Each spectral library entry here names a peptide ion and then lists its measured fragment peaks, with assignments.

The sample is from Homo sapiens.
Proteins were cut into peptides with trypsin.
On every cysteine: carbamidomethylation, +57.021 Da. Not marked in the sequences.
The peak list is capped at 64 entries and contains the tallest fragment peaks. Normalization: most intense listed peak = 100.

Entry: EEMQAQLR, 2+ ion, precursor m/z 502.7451
120.0803 3
129.0647 3
129.1022 14
130.0855 4
133.0601 3
136.0750 4
143.1181 8
147.1131 7
149.0451 13
167.0556 10
167.0806 3
171.0749 5
171.1125 3
175.1188 21 y1
189.0857 4
195.0758 4
201.1232 9
204.1326 4
213.0872 5
215.1370 3
217.0821 10
221.0827 3
229.1162 9
231.0971 8 a2
239.0934 3
241.0797 5 b2-H2O
244.0905 3
259.0947 8 b2
260.1949 4
281.0515 13
288.2035 6 y2
299.0618 30
299.1768 2
336.2130 4
344.9770 8
359.0309 6
372.1188 2 b3-H2O
415.0371 14
416.2607 6 y3
487.2983 26 y4
493.7610 8
531.2812 5
598.3342 10 y5-NH3
600.3109 6
615.3586 15 y5
616.3505 4
630.3560 5
657.3661 5
664.3145 7
696.3378 5
713.3959 9
729.4249 5
745.3653 2
746.4017 22 y6
748.3821 3
770.4401 6
777.3956 7
787.4681 7
830.4385 2
847.4349 5
858.3378 3
876.4688 3
971.3815 6
1003.5445 100
ID confidence: secure, 99%